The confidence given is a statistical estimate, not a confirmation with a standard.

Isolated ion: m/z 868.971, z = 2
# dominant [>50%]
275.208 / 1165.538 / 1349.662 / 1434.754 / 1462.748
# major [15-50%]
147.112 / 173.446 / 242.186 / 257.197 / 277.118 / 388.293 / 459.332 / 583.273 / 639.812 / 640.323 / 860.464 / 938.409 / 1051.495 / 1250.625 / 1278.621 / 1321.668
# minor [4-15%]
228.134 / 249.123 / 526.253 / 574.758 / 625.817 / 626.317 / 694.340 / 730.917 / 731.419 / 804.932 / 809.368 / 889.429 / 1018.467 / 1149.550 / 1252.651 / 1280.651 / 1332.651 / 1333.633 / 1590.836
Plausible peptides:
#1 FEFNRDELNLALKK, probability 0.99
Modifications: none
Elemental formula: C79H125N21O23
Monoisotopic mass: 1735.9257 Da
Intensity explained: 87%
Cleavages seen: 10 of 13
Peak annotations:
m/z 147.11: y1
m/z 228.13: LN internal
m/z 242.19: LK internal
m/z 249.12: a2
m/z 257.20: y2-H2O
m/z 275.21: y2
m/z 277.12: b2
m/z 388.29: y3
m/z 459.33: y4
m/z 526.25: b8++
m/z 574.76: b9-NH3++
m/z 583.27: b9++
m/z 639.81: b10++
m/z 694.34: b5
m/z 730.92: y12++
m/z 731.42: y12++ isotope
m/z 809.37: b6
m/z 860.46: precursor-NH3++
m/z 938.41: b7
m/z 1051.50: b8
m/z 1165.54: b9
m/z 1250.63: a10
m/z 1278.62: b10
m/z 1321.67: a11
m/z 1332.65: b11-NH3
m/z 1349.66: b11
m/z 1434.75: a12
m/z 1462.75: b12
m/z 1590.84: b13

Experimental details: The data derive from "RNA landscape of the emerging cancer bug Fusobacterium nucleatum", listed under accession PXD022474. Organism of origin: Fusobacterium nucleatum subsp. nucleatum ATCC 23726. Sample conditions: strain: ATCC 23726. Peptides were produced with trypsin as the protease. The fragmentation method was HCD, and the measurements were made on Orbitrap Fusion.